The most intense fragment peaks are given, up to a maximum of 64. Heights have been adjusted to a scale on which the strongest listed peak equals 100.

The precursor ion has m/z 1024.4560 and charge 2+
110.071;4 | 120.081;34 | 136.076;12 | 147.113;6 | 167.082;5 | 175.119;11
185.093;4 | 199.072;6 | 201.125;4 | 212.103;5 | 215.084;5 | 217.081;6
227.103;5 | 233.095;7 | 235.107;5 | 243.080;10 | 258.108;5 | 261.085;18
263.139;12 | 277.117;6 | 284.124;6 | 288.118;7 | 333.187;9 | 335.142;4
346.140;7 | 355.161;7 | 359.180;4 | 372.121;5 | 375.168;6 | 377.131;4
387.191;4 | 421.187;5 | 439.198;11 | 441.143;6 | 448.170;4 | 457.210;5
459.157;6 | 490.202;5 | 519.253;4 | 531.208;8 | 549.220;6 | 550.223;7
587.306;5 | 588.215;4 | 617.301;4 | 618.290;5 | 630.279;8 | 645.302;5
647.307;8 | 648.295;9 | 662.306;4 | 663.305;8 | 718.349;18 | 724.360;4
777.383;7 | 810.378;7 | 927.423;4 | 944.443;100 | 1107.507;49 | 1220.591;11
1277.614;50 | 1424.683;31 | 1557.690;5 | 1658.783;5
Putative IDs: {"EMESFFGLYPEAGAGETGR": 0.99}
PTMs: none
Calculated monoisotopic mass: 2046.8993 Da
Matched intensity: 67%
Backbone bonds with an ion: 11 of 18
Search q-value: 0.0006
Stretches of unproven order: E1-E3, S4-F5, P10-E11, G13-A14, G15-E16, T17-G18
Fragment annotation: 120.081 immonium F, 136.076 immonium Y, 175.119 y1, 199.072 internal ES-H2O, 217.081 internal ES, 227.103 internal PE, 233.095 a2, 235.107 internal SF, 243.080 b2-H2O, 258.108 internal EAG, 288.118 internal GET, 333.187 y3, 355.161 internal PEAG, 372.121 b3-H2O, 439.198 internal SFFG, 459.157 b4-H2O, 519.253 y5, 630.279 y7-NH3, 647.307 y7, 718.349 y8, 927.423 y10-NH3, 944.443 y10, 1107.507 y11, 1220.591 y12, 1277.614 y13, 1424.683 y14, 1658.783 y16

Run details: The study covers Spodoptera frugiperda and Trichoplusia ni. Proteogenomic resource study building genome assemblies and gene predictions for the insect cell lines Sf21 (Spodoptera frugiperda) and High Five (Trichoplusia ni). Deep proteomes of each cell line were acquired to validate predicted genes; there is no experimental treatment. Experimental condition: strain: Sf21; material: cells; extract: tryptic peptides, high pH reversed-phase prefractionated; method: MaxQuant Andromeda peak list, HCD FTMS. Proteolytic enzyme: trypsin. Charge deconvolution was applied to those fragments whose charge was readable.